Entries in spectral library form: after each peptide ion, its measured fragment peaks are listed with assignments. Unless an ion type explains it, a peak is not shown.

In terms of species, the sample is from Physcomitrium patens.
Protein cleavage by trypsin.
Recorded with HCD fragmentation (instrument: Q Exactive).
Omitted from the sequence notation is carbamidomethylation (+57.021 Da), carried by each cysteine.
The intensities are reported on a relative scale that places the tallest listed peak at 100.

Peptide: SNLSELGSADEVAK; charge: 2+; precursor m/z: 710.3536
129.10 8 y(1)-H2O
147.11 7 y(1)
174.09 5 a(2)
185.05 9 b(2)-NH3
200.14 5 y(2)-H2O
201.12 6 y(2)-NH3
202.08 100 b(2)
217.08 4 internal SE
218.15 11 y(2)
228.13 5 internal NL
287.17 4 a(3)
298.14 4 b(3)-NH3
312.15 8 internal LSE-H2O
315.17 23 b(3)
317.22 4 y(3)
330.17 7 internal LSE
384.19 6 b(4)-H2O
385.17 5 b(4)-NH3
402.20 4 b(4)
446.26 7 y(4)
513.23 8 b(5)-H2O
531.24 5 b(5)
561.29 4 y(5)
632.32 7 y(6)
719.36 9 y(7)
776.38 65 y(8)
889.47 37 y(9)
1018.51 18 y(10)
1105.54 35 y(11)
1218.61 8 y(12)
Probability correct: 0.99

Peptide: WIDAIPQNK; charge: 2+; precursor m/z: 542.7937
129.10 10 y(1)-H2O
159.09 60 imm W
226.12 20 internal PQ
244.13 7 y(2)-NH3
261.16 25 y(2)
272.18 67 a(2)
340.16 7 internal PQN
469.23 6 y(4)-NH3
486.27 100 y(4)
534.28 9 prec-NH3²⁺
599.35 7 y(5)
785.41 23 y(7)
Probability correct: 0.99